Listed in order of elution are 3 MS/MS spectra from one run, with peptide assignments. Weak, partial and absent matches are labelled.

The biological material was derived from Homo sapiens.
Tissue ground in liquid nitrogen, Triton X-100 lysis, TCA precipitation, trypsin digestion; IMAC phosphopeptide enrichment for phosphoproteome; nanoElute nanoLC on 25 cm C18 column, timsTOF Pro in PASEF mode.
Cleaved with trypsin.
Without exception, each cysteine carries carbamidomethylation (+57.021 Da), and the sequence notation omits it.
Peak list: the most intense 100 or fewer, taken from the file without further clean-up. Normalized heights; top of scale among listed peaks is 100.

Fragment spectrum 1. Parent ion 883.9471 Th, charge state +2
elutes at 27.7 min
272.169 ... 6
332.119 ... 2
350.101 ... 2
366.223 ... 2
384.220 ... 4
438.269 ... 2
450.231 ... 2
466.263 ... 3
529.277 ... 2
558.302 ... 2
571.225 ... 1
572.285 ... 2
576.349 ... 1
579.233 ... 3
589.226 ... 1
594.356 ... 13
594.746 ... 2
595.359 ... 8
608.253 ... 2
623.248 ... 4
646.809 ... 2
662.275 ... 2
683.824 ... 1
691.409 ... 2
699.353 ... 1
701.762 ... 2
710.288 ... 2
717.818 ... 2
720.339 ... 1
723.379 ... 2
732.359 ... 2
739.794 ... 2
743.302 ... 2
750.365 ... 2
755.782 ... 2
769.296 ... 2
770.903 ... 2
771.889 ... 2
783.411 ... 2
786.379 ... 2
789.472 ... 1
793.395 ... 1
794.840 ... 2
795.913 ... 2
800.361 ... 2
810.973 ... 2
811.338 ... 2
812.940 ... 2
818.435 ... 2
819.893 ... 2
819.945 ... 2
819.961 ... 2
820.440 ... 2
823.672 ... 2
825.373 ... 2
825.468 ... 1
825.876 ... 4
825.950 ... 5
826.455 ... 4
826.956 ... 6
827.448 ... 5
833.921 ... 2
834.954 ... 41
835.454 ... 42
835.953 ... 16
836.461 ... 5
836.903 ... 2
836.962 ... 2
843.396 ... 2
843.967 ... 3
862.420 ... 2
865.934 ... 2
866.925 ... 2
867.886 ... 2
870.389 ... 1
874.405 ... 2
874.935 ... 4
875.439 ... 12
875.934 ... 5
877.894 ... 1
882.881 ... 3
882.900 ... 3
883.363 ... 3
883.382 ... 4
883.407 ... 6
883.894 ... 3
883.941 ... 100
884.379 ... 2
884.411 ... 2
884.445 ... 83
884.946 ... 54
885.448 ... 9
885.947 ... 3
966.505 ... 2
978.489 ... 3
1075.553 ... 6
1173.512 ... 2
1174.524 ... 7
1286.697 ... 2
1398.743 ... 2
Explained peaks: 883.941: precursor^2+, 884.445: precursor^2+ isotope, 884.946: precursor^2+ 2nd isotope, 835.454: precursor-H3PO4^2+ isotope, 834.954: precursor-H3PO4^2+, 835.953: precursor-H3PO4^2+ 2nd isotope, 594.356: b6, 875.439: precursor-NH3^2+, 885.448: precursor^2+ 3rd isotope, 595.359: b6 isotope, 1075.553: y11-H3PO4, 272.169: y2, 875.934: precursor-NH3^2+ isotope, 836.461: precursor-H3PO4^2+ 3rd isotope, 623.248: y5, 384.220: b4, 874.935: precursor-H2O^2+, 466.263: internal-PGTPL, 978.489: y10-H3PO4, 811.338: y7, 710.288: y6, 819.893: y16^2+, 770.903: y16-H3PO4^2+, 691.409: b7, 1173.512: y11, 576.349: b6-H2O, 683.824: y13-NH3^2+
Top hit: KPGTPLPPPATSPSS[Phospho]PR
ID confidence: 0.90
Also possible: KPGTPLPPPATSPS[Phospho]SPR (0.05)
Backbone bonds with an ion: 8 of 16
Measured neutral mass: 1765.880 Da

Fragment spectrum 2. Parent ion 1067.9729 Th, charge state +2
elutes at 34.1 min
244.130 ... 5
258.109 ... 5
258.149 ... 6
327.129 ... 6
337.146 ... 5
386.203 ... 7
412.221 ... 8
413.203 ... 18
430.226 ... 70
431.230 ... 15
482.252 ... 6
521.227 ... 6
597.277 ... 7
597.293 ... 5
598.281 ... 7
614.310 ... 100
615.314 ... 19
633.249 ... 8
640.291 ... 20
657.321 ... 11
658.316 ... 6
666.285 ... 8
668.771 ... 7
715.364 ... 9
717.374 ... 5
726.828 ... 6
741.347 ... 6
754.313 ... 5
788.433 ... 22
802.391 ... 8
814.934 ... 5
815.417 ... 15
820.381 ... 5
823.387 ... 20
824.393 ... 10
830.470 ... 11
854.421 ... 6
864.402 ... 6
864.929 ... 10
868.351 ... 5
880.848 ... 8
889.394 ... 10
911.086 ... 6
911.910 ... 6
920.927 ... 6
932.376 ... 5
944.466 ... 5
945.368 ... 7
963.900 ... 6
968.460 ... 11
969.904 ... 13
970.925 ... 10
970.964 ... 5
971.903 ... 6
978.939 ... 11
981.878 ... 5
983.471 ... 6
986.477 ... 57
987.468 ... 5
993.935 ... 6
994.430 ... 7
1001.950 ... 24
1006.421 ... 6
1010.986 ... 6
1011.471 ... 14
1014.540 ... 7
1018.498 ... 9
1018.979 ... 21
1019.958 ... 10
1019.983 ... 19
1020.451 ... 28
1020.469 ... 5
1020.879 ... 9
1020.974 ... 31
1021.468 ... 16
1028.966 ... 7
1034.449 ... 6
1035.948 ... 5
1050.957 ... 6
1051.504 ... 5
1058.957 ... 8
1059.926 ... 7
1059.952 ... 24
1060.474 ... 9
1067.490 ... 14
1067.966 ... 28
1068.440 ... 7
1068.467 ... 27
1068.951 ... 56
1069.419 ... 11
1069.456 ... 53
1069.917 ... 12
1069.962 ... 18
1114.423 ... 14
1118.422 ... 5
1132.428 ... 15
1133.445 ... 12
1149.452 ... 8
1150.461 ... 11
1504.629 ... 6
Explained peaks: 614.310: y6, 430.226: y4, 986.477: y10, 1067.966: precursor^2+, 1068.467: precursor^2+ isotope, 1001.950: b19^2+, 1018.979: precursor-H3PO4^2+, 640.291: b6-NH3, 823.387: b8-H3PO4, 615.314: y6 isotope, 413.203: y4-NH3, 431.230: y4 isotope, 1132.428: b10-NH3, 657.321: b6, 968.460: y10-H2O, 824.393: b8-H3PO4 isotope, 715.364: y7, 412.221: y4-H2O, 1149.452: b10, 802.391: y8, 1058.957: precursor-H2O^2+, 386.203: b3, 1504.629: b14-NH3, 258.109: b2, 1051.504: b10-H3PO4, 597.293: y6-NH3
Top hit: QEKPSSPS[Phospho]PMPSSTPSPSLN
ID confidence: 0.99
Also possible: none found
Backbone bonds with an ion: 9 of 19
Measured neutral mass: 2133.931 Da

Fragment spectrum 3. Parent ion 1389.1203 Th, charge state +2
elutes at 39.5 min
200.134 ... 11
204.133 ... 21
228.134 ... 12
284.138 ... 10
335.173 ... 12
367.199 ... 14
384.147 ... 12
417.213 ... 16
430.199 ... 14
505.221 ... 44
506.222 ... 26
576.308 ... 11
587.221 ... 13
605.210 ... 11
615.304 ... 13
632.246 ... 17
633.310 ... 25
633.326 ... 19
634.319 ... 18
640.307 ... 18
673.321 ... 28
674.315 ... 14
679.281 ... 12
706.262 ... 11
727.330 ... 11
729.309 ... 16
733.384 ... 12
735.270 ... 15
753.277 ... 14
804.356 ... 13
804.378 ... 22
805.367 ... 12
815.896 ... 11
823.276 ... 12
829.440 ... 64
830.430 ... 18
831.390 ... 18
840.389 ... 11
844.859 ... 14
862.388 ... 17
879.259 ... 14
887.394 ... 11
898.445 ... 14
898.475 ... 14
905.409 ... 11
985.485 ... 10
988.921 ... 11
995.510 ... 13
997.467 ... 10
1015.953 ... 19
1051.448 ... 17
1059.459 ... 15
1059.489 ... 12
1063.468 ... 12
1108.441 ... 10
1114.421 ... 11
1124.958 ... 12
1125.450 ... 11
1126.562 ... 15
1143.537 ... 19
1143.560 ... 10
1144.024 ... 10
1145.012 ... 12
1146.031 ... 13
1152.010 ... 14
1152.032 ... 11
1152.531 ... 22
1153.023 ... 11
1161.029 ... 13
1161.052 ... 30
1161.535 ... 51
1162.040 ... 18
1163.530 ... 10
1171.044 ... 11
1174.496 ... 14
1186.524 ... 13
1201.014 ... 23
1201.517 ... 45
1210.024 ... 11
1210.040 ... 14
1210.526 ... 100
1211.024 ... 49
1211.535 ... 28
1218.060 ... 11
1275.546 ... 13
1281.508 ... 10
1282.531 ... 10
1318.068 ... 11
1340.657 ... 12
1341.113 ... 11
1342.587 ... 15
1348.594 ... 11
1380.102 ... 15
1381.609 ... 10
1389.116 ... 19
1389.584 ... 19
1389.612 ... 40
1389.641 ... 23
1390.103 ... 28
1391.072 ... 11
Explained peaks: 829.440: y8, 1201.517: y23-NH3^2+, 505.221: y5, 1389.612: precursor^2+ isotope, 1161.052: y23-H3PO4^2+, 1390.103: precursor^2+ 2nd isotope, 506.222: y5 isotope, 1201.014: y23-H2O^2+, 204.133: y2, 633.326: y6, 1389.116: precursor^2+, 640.307: b6, 1380.102: precursor-H2O^2+, 430.199: y4-H2O, 898.445: b8-H2O, 898.475: y9-H2O, 615.304: y6-H2O, 1275.546: y24^2+, 228.134: b2, 1210.024: y23^2+, 1348.594: b12, 985.485: y10-H2O, 1143.560: y12-H2O
Top hit: VQMPPSYLDTEST[Phospho]SGTSSPVKGEN[Deamidated]GK
ID confidence: 0.40
Also possible: none found
Measured neutral mass: 2776.226 Da